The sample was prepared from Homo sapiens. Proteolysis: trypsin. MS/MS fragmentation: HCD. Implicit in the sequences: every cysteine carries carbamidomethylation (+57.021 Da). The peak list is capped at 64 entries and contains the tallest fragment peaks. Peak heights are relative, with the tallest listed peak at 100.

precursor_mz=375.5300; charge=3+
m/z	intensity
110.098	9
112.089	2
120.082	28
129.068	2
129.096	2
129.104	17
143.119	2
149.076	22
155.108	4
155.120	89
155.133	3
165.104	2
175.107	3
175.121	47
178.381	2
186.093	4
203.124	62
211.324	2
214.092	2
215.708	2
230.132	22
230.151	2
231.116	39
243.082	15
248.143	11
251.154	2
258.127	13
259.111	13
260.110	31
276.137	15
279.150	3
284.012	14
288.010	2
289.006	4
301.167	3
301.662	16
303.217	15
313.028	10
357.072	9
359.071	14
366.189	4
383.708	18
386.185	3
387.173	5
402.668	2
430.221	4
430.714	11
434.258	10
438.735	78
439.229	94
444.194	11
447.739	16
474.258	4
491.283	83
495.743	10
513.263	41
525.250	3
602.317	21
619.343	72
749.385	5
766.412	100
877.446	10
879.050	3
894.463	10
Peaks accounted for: y1 = 175.121, y2 = 303.217, y3 = 434.258, y4 = 491.283, y5 = 619.343, y6 = 766.412, y6^2 = 383.708, y7 = 894.463, y7^2 = 447.739, y8^2 = 513.263, b2 = 231.116, y4-NH3 = 474.258, y5-NH3 = 602.317, y5-NH3^2 = 301.662, y6-NH3 = 749.385, y7-NH3 = 877.446, y7-NH3^2 = 439.229, a2 = 203.124, QF-CO internal = 248.143, MQ internal = 260.110, QF internal = 276.137, imm. R-NH3 = 112.089, imm. F = 120.082
Interpretation: VMQFQGMKR
Confidence: 99%
Modified residues: none; Precursor error: +4.5 ppm; Intensity explained: 64%; Bonds covered: 8 of 8; Stretches of unproven order: none